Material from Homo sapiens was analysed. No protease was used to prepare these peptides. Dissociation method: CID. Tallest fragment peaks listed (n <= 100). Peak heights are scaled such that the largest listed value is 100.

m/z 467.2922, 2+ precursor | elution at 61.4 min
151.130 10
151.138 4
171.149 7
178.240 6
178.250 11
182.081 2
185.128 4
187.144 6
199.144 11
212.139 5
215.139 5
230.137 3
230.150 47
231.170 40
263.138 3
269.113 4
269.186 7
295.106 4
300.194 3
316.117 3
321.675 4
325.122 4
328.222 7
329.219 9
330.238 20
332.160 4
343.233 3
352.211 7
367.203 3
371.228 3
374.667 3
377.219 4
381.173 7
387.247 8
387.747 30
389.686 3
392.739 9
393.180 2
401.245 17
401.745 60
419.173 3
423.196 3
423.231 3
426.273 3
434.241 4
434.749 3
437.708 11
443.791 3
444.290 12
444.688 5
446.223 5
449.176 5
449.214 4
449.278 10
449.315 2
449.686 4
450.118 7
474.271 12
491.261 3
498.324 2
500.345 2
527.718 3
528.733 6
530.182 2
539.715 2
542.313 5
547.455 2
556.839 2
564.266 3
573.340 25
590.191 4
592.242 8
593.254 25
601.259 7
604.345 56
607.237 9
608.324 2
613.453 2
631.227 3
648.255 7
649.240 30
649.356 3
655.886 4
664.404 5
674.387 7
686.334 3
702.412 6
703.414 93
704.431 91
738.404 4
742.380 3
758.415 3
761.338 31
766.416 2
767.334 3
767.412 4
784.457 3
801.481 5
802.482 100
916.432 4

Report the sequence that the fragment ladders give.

At charge 2+, a precursor m/z of 467.2922 gives a neutral mass of 932.570 Da.

The y series is read from the C-terminus and starts from water plus a proton (19.018):
y2 231.170: +212.152 = possibly L/I + V
y3 330.238: +99.068 = V
y5 500.345: +170.107 = possibly A + V, or G + L/I
y7 704.431: +204.086 = possibly F + G
Gap from the last y ion to MH+: 229.15 = possibly K + T

The b ions, taken from the N-terminus, build up from a proton (1.007):
b2 230.150: +229.143 = possibly K + T
b3 377.219: +147.069 = F
b4 434.241: +57.022 = G
b5 491.261: +57.020 = G
b6 604.345: +113.084 = L/I
b7 703.414: +99.069 = V
b8 802.482: +99.068 = V
From the end of the b ladder to the whole peptide (MH+, less water): 113.08 = L/I

Result: (229.143 Da)FGGLVVL, incomplete where a mass is shown. Read L as L or I.

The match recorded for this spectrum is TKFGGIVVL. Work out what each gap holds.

Gap 229.143 -> TK (229.143)
Peptide mass: 932.570 Da (calculated).

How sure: high, 99%
Annotated peaks:
y2	231.170
y3	330.238
y5	500.345
y7	704.431
b2	230.150
b3	377.219
b4	434.241
b5	491.261
b6	604.345
b7	703.414
b7^2+	352.211
b8	802.482
b8^2+	401.745
b2-18	212.139
b8-18^2+	392.739
internal VV-28	171.149
internal VV	199.144